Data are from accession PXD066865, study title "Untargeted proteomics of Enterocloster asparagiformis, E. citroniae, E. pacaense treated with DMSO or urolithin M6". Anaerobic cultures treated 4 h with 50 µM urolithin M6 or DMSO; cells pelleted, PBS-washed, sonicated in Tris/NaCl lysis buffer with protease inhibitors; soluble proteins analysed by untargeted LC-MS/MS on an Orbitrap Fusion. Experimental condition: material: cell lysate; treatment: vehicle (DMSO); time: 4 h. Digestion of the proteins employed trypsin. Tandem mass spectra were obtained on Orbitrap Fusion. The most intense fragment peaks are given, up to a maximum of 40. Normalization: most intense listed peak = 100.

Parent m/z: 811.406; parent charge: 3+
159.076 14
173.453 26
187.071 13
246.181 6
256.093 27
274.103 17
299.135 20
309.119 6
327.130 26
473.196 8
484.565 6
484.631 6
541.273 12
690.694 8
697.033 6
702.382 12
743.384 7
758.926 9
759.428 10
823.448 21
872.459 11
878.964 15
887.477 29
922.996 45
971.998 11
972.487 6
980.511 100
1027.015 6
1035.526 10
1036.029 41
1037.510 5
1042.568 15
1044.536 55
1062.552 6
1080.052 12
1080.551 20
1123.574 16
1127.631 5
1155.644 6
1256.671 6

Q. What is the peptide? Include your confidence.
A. ADSAQDAQELFEEQLNRLQVK
Confidence: confident

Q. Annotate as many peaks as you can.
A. a2 = 159.076; b2 = 187.071; y2 = 246.181; b3-H2O = 256.093; b3 = 274.103; b4-H2O = 327.130; b5 = 473.196; y11^2+ = 702.382; y12^2+ = 758.926; y12^2+ 13C = 759.428; y13^2+ = 823.448; y14-NH3^2+ = 878.964; y14^2+ = 887.477; y15^2+ = 922.996; y16-NH3^2+ = 971.998; y16^2+ = 980.511; y17-H2O^2+ = 1035.526; y17-NH3^2+ = 1036.029; y17^2+ = 1044.536; y18^2+ = 1080.052; y18^2+ 13C = 1080.551; y19^2+ = 1123.574

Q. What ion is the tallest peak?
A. The peak at m/z 980.511 comes from y16^2+, that is, the last 16 residues (DAQELFEEQLNRLQVK), charge 2+.

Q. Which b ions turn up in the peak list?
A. b2, b3 and b5.

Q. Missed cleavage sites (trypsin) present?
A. Uncut after R17; total 1.

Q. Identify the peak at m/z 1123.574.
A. You are looking at y19^2+ at m/z 1123.574, which corresponds to the last 19 residues (SAQDAQELFEEQLNRLQVK), charge 2+.